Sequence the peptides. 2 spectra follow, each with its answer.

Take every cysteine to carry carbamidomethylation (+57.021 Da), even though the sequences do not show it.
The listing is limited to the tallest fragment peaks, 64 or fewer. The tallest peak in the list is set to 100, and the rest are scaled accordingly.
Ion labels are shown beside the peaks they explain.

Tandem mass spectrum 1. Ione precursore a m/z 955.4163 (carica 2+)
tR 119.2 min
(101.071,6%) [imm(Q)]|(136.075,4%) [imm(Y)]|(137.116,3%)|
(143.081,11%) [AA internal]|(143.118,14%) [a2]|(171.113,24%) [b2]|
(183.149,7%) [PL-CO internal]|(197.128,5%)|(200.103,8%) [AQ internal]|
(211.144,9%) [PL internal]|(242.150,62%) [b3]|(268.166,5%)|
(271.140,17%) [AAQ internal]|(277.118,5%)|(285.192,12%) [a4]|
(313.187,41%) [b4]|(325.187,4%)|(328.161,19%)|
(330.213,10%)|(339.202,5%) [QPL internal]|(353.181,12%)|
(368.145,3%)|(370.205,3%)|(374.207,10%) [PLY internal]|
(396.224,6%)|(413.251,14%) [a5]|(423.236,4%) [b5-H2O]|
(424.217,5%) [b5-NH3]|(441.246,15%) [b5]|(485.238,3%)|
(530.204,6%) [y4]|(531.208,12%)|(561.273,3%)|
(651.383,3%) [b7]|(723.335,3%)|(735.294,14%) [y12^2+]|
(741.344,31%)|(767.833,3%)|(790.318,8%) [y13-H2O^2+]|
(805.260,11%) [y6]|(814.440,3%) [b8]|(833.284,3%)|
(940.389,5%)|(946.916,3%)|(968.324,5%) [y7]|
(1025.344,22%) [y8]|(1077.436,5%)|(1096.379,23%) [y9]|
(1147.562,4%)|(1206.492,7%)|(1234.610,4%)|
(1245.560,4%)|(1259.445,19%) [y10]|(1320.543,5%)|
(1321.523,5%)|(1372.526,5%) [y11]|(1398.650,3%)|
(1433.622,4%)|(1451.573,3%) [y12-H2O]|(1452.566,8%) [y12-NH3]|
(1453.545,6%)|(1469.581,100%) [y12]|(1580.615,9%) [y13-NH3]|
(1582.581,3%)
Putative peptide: GIAAQPLYAGYCN[Deamidated]HENM (confidence 95%)
Stretches of unproven order: G1-I2, C12-N13, H14-M17

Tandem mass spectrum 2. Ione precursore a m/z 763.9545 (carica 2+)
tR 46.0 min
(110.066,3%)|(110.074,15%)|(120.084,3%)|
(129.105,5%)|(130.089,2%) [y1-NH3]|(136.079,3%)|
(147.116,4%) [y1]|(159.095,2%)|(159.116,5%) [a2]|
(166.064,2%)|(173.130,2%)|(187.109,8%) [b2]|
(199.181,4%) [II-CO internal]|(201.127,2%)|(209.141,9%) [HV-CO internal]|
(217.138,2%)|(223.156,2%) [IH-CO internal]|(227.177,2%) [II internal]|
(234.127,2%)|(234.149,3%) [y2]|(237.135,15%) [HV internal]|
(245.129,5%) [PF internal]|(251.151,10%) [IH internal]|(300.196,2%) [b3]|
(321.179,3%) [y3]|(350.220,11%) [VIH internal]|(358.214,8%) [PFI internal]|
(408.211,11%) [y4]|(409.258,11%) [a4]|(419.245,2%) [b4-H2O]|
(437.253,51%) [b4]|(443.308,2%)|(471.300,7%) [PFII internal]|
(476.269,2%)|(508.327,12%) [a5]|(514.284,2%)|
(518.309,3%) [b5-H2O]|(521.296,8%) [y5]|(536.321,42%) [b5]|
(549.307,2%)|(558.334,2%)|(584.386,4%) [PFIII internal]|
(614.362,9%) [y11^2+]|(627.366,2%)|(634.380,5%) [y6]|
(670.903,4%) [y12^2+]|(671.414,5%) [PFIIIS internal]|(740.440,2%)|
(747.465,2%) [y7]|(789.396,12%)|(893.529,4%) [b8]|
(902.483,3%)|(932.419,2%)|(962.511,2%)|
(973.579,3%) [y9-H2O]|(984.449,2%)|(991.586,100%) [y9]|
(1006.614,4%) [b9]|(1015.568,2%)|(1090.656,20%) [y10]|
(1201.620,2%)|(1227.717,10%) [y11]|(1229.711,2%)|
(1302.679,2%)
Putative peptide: SVIHVPFIIISSSK (confidence 99%)
Stretches of unproven order: S1-V2, P6-F7

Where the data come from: Organism: Homo sapiens. The experiment used HCD for fragmentation.